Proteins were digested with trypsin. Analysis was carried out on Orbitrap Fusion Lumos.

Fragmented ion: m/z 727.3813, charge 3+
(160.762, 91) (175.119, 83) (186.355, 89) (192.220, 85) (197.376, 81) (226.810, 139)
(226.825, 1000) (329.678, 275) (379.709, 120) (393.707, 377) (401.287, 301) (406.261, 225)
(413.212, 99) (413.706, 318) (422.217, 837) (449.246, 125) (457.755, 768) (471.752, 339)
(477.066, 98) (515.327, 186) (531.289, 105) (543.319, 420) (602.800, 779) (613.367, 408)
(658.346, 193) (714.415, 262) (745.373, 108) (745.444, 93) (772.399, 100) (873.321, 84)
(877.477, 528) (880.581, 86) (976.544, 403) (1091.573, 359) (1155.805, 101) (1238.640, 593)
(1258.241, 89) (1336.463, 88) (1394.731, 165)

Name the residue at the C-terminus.
Arginine [R].

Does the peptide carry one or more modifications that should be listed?
Yes. The peptide carries the following: a TMTpro tag on the N-terminus and deamidation on N3.

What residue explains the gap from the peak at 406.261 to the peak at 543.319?
The gap comes to 137.058. The residue that fits is histidine (H), residue mass 137.059.

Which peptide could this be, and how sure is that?
[TMTpro]-THN[Deamidated]QGVFDVYTPDILR [99%]

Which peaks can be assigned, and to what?
  175.119 y1
  401.287 y3
  613.367 y5
  714.415 y6
  877.477 y7
  976.544 y8
  1091.573 y9
  1238.640 y10
  1394.731 y12
  406.261 b1
  543.319 b2
  658.346 b3
  329.678 b3(2+)
  393.707 b4(2+)
  422.217 b5(2+)
  471.752 b6(2+)
  602.800 b8(2+)
  413.212 b5-18(2+)
  413.706 b5-17(2+)
  515.327 a2